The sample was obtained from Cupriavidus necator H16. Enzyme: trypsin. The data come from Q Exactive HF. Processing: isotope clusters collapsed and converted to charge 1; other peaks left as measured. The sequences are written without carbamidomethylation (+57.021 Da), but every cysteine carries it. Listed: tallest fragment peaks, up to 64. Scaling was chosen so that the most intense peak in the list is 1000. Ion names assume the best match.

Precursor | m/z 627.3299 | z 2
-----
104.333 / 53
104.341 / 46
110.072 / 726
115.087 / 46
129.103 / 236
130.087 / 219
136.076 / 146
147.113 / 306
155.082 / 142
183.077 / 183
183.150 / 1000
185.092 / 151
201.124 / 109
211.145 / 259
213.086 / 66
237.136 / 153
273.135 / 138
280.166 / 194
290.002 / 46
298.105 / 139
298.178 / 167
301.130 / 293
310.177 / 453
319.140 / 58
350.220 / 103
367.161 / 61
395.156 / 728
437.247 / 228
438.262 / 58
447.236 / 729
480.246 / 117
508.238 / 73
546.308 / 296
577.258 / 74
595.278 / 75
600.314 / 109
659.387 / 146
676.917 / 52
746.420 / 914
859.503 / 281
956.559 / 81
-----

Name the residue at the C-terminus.
Lysine (K)

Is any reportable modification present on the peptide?
Yes, report cyclisation to pyroglutamate on the N-terminus.

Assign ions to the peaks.
110.072,imm(H)
129.103,y1-H2O+
130.087,y1-NH3+
136.076,imm(Y)
147.113,y1+
155.082,a2+
183.077,b2+
183.150,int(PL-CO)
185.092,int(DP-CO)
201.124,int(LS)
211.145,int(PL)
213.086,int(DP)
237.136,int(VH)
273.135,int(HY-CO)
280.166,int(PLS-H2O)
298.105,b3+
298.178,int(PLS)
301.130,int(HY)
310.177,y2+
350.220,int(LVH)
367.161,a4+
395.156,b4+
447.236,y3+
480.246,a5+
508.238,b5+
546.308,y4+
577.258,b6-H2O+
595.278,b6+
659.387,y5+
746.420,y6+
859.503,y7+
956.559,y8+

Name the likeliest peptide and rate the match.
{"[Gln->pyro-Glu]-QADPLSLVHYK": 0.99}

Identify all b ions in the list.
b2, b3, b4, b5 and b6.

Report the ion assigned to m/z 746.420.
m/z: 746.420 | Ion: y6+ | Description: the last 6 residues (SLVHYK), charge 1+